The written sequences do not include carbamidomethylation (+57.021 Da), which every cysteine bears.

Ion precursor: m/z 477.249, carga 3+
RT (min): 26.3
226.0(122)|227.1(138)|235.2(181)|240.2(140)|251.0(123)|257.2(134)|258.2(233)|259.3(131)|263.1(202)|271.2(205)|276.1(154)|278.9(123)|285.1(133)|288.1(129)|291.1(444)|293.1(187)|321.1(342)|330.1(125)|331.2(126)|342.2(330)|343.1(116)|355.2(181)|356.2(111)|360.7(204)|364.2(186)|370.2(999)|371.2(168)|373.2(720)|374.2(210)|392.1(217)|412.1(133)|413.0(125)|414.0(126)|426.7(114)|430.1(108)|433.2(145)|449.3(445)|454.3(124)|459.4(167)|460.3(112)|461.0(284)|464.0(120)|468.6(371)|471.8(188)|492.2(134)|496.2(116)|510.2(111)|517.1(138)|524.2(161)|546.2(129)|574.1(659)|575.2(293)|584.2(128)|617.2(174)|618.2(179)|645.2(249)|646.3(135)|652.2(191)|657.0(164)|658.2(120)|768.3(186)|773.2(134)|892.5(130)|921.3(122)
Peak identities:
y2 +EK 276.1
y3 +P 373.2
y4 +H 510.2
b2 +RN 271.2
b3 +V 370.2
b5 +FG 574.1
b8^2 +AQF 461.0
y3-18 355.2
y4-18 492.2
a3 342.2
b3 M+1 371.2
y3 M+1 374.2
b5 M+1 575.2
Call: RNVFGAQFHPEK (0.99)
Calculated mass: 1428.7262 Da; Matched intensity: 34%; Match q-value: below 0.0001; Protein match: Imidazole glycerol phosphate synthase subunit HisH (hisH, O34565); Residues whose order the peaks leave open: R1-N2, F4-G5, A6-F8, E11-K12

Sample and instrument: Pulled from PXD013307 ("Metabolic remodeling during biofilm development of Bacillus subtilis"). Source organism: Bacillus subtilis subsp. subtilis NCIB 3610 = ATCC 6051 = DSM 10. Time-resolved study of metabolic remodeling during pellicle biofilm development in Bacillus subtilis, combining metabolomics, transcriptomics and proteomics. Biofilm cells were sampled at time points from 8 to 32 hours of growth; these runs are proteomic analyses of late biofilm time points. Sample conditions: strain: NCIB 3610; material: pellicle biofilm cells; time: 28 h. The peptides result from digestion with trypsin. The peptide ions were fragmented by HCD. MS2 resolution: low (0.5 m/z tolerance).